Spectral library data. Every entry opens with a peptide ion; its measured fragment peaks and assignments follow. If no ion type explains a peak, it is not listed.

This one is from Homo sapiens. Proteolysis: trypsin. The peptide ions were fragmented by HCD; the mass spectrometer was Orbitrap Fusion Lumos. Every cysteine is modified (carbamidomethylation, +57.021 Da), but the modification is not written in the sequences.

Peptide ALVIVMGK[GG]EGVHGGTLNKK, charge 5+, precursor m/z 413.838
157.133	100	a2
185.128	47	b2
275.207	13	y2
284.197	21	b3
389.249	20	y3
427.747	23	y8^2
431.207	12	internal MGK[GG]
461.256	19	y12^3
502.336	16	y4
505.791	19	y10^2
523.945	16	y14^3
524.278	26	y14^3 iso1
561.308	25	y11-18^2
570.315	28	y11^2
660.400	15	y6
682.382	18	y12-18^2
691.380	30	y12^2
711.384	22	y13-17^2
717.425	40	y7
719.893	86	y13^2
776.401	14	y14-18^2
785.413	72	y14^2
834.949	15	y15^2
854.487	26	y8
1010.571	19	y10
1139.619	20	y11
Match confidence: secure